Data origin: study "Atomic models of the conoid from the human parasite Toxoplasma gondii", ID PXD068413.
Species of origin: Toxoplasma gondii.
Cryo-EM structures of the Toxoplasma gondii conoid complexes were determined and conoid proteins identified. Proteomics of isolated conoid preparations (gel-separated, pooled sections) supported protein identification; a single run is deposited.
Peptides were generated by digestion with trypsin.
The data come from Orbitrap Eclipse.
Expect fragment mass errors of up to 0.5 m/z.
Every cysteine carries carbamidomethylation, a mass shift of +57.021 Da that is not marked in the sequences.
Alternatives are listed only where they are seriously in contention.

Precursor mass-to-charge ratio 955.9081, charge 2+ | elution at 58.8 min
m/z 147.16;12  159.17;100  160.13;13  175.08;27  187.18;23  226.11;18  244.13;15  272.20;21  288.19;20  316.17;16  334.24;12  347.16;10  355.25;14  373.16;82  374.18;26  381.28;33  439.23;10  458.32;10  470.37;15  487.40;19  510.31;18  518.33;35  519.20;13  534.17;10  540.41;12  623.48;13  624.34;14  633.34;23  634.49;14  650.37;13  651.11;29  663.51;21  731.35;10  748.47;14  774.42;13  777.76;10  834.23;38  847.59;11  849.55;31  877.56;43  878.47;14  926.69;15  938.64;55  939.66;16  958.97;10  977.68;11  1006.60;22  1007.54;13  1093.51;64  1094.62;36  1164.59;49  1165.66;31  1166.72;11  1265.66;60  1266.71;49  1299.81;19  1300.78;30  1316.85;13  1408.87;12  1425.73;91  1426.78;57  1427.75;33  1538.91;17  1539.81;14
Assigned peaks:
  175.08 y1 +R
  288.19 y2 +I
  518.33 y4 +TE
  633.34 y5 +D
  748.47 y6 +D
  877.56 y7 +E
  1006.60 y8 +E
  1093.51 y9 +S
  1164.59 y10 +A
  1265.66 y11 +T
  1425.73 y12 +C
  1538.91 y13 +I
  187.18 b2 +GE
  373.16 b3 +W
  731.35 y6-NH3
  355.25 b3-H2O
  458.32 a4
  374.18 b3 M+1
  519.20 y4 M+1
  878.47 y7 M+1
  1007.54 y8 M+1
  1094.62 y9 M+1
  1165.66 y10 M+1
  1266.71 y11 M+1
  1426.78 y12 M+1
  1539.81 y13 M+1
Possible sequences:
1. GEWICTASEEDDTEIR (99%)
Molecular formula: C78H119N21O33S | Precursor error: +0.9 ppm | Share of listed intensity explained: 53% | Backbone bonds with an ion: 13 of 15 | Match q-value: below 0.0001 | Neutral mass: 1909.802 Da